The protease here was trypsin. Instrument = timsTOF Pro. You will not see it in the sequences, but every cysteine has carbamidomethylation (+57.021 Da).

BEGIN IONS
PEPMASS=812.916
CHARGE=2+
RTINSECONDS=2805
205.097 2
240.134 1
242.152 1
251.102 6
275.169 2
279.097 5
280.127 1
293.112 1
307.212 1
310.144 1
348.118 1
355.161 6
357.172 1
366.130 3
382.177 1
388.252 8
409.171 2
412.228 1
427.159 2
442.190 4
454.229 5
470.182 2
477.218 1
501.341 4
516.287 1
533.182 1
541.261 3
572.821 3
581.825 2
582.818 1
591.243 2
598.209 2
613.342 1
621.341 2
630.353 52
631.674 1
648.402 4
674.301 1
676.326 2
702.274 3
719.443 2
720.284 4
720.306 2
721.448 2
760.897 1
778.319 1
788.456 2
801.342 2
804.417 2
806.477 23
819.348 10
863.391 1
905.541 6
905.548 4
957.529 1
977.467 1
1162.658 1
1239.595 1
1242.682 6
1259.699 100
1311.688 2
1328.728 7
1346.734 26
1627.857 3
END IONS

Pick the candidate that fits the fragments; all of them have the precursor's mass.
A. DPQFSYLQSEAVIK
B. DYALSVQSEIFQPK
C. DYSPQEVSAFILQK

DYSPQEVSAFILQK, option C.

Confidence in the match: 0.99
Fragment assignments: 1259.699 is y11; 630.353 is y11²⁺; 1346.734 is y12; 806.477 is y7; 819.348 is b7; 388.252 is y3; 1328.728 is y12-H2O; 1242.682 is y11-NH3; 355.161 is internal PQE; 251.102 is a2; 454.229 is internal PQEV; 279.097 is b2; 720.284 is b6; 501.341 is y4; 442.190 is internal SPQE; 905.548 is y8; 648.402 is y5; 702.274 is b6-H2O; 366.130 is b3; 541.261 is internal PQEVS; 572.821 is y10-H2O²⁺; 275.169 is y2; 719.443 is y6; 591.243 is b5; 788.456 is y7-H2O; 801.342 is b7-H2O; 581.825 is y10²⁺; 621.341 is y11-H2O²⁺; 348.118 is b3-H2O; 1162.658 is y10